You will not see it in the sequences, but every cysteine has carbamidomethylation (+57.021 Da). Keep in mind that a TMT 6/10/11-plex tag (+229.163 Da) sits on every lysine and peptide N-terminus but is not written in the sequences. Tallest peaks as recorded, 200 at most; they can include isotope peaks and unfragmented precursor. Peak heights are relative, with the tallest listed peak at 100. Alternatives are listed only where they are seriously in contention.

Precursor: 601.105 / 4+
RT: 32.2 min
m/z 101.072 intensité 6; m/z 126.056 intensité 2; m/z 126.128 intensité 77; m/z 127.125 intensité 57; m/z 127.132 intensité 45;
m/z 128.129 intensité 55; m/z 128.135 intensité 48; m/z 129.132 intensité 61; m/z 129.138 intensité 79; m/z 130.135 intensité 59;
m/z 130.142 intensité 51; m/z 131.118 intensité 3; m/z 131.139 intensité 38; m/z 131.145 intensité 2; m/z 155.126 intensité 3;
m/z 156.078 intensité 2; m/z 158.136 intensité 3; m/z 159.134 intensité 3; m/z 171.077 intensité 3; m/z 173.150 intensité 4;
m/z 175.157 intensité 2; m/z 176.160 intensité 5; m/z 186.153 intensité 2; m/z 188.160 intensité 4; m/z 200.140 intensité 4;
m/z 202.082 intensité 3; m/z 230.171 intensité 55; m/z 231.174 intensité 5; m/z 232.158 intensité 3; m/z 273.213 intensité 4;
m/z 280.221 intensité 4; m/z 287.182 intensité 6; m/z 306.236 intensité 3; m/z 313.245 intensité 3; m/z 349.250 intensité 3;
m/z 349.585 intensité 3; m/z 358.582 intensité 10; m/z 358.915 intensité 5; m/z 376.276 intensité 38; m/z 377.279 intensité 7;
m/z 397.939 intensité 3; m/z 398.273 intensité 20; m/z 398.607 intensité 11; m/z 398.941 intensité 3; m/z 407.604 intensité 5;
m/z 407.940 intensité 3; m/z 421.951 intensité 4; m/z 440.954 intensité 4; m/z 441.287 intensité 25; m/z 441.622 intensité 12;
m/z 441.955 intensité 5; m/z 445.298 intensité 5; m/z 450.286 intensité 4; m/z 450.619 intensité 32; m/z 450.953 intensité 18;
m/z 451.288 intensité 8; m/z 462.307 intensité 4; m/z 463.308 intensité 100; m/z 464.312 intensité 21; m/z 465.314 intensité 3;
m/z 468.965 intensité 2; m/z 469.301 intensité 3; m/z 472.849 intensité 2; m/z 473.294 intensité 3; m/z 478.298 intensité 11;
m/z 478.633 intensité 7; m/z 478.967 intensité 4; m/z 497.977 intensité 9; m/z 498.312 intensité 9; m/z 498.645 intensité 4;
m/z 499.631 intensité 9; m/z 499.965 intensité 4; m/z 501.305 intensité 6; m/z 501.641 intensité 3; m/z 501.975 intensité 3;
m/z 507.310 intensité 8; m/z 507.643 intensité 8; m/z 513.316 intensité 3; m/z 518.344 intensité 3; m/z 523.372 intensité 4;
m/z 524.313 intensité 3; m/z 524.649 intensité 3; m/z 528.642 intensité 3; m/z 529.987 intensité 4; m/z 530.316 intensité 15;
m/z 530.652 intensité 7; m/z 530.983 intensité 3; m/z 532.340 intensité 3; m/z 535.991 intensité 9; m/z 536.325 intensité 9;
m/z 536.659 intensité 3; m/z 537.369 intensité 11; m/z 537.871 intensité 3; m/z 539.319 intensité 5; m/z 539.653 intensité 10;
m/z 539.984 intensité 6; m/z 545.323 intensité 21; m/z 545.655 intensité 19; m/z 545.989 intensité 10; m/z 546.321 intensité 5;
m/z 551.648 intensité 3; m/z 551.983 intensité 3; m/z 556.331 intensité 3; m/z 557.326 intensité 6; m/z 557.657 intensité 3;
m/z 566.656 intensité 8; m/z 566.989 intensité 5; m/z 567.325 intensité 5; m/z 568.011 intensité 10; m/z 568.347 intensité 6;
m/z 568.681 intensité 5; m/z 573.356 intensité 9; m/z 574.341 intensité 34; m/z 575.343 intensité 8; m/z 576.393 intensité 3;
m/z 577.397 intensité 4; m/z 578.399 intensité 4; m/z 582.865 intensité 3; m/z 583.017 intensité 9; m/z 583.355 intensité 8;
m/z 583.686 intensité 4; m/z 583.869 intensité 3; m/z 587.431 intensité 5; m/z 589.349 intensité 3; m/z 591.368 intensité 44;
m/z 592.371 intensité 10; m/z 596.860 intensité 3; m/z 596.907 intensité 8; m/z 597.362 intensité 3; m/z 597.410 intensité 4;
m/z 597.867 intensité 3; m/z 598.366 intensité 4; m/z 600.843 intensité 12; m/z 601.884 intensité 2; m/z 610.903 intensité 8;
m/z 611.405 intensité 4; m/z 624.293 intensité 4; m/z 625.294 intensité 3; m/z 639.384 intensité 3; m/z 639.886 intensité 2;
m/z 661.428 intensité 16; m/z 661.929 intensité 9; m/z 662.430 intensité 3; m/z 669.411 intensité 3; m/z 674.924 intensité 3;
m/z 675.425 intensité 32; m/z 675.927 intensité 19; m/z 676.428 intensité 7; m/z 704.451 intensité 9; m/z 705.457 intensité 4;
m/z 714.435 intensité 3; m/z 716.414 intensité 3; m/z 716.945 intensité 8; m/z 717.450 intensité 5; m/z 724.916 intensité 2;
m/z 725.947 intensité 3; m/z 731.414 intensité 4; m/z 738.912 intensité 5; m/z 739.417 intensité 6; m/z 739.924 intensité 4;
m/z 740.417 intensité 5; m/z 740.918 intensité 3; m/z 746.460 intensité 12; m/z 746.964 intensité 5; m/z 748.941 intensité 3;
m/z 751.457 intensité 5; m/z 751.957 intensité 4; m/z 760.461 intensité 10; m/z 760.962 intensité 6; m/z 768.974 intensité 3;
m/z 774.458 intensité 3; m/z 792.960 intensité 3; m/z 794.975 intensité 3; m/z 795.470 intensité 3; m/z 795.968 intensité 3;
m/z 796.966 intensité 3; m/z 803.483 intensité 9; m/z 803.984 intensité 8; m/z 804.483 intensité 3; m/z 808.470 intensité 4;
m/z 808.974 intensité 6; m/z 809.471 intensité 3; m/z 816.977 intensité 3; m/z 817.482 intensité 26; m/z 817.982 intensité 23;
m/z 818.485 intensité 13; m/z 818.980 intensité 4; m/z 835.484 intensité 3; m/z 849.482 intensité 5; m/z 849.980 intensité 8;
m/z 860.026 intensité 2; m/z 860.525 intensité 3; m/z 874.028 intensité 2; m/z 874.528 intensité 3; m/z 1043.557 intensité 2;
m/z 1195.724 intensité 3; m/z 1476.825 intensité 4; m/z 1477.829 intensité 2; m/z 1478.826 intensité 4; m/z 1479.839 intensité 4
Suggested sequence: KKEFEM(+15.99)SNLQSK
Confidence: very high
Close rivals: -
Mods: oxidation on M6 | Calculated monoisotopic mass: 2400.3858 Da | Matched intensity: 60% | Bonds covered: 11 of 11 | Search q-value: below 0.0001 | Neutral mass: 2400.391 Da
Ions assigned:
463.308 → y2
129.138 → reporter ion
126.128 → reporter ion
129.132 → reporter ion
130.135 → reporter ion
127.125 → reporter ion
128.129 → reporter ion
230.171 → cleaved tag
130.142 → reporter ion
128.135 → reporter ion
127.132 → reporter ion
591.368 → y3
376.276 → y1
131.139 → reporter ion
574.341 → y3-NH3
450.619 → b5^3
675.425 → b5^2
464.312 → y2+i
675.927 → b5^2+i
450.953 → b5^3+i
537.369 → b3^2
358.582 → b3^3
592.371 → y3+i
573.356 → y3-H2O
704.451 → y4
499.631 → b6^3
566.656 → b8^3
451.288 → b5^3+2i
575.343 → y3-NH3+i
610.903 → b4^2
849.980 → b8^2+i
377.279 → y1+i
676.428 → b5^2+2i
101.072 → imm(Q)
287.182 → y3-H2O^2
849.482 → b8^2
407.604 → b4^3
231.174 → cleaved tag+i
445.298 → y2-H2O
587.431 → b1
567.325 → b8^3+2i
358.915 → b3^3+i
566.989 → b8^3+i
705.457 → y4+i
499.965 → b6^3+i
1479.839 → b6-NH3
611.405 → b4^2+i
232.158 → y2^2
202.082 → int(SN)
537.871 → b3^2+i
748.941 → b6^2
528.642 → b7^3
465.314 → y2+2i
407.940 → b4^3+i
131.145 → reporter ion
472.849 → b2^2

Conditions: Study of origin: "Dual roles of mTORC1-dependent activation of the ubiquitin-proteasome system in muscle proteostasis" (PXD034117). Species: Mus musculus. Sample conditions: material: skeletal muscle. Digestion: trypsin. Instrument: Q Exactive HF.